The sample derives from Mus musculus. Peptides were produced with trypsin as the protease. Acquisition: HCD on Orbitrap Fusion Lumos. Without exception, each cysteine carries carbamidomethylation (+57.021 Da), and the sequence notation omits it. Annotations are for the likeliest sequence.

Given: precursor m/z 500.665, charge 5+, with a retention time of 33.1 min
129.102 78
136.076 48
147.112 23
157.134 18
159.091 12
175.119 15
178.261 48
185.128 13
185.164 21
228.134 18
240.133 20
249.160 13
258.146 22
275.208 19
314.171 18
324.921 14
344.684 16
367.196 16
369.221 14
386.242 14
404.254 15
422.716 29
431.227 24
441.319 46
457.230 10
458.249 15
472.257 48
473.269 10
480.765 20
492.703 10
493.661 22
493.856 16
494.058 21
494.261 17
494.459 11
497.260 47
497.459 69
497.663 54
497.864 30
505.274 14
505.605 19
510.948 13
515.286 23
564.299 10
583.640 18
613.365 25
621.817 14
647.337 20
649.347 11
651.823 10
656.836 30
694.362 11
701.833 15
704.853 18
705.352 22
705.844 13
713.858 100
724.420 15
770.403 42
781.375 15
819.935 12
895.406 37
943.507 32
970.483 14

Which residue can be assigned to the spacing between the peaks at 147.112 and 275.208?
It works out to 128.096, which fits lysine (K) (residue mass 128.095).

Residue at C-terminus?
K, lysine.

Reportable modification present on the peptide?
No, none to report.

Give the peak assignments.
147.112 -> y1 | 275.208 -> y2 | 404.254 -> y3 | 647.337 -> y5 | 970.483 -> y8 | 656.836 -> y10++ | 713.858 -> y11++ | 770.403 -> y12++ | 819.935 -> y13++ | 705.352 -> y17+++ | 258.146 -> b2 | 386.242 -> b3 | 367.196 -> b6++ | 431.227 -> b7++ | 480.765 -> b8++ | 129.102 -> y1-H2O | 515.286 -> y4-NH3 | 704.853 -> y11-H2O++ | 240.133 -> b2-H2O | 422.716 -> b7-NH3++ | 943.507 -> b8-NH3 | 472.257 -> b8-NH3++ | 497.260 -> p-NH3^5 | 228.134 -> QV internal | 457.230 -> NWR internal | 136.076 -> immonium Y | 159.091 -> immonium W | 497.459 -> p-NH3^5 M+1 | 497.663 -> p-NH3^5 M+2 | 497.864 -> p-NH3^5 M+3

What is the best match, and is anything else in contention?
#1 KEKPSYQVINWRPPEDQEKK 0.99

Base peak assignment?
Peak at m/z 713.858, assigned y11++: the last 11 residues (NWRPPEDQEKK), charge 2+.

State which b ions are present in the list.
b2, b3, b6, b7 and b8.

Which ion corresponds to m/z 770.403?
The ion observed at m/z 770.403 is y12++. It represents the last 12 residues (INWRPPEDQEKK), charge 2+.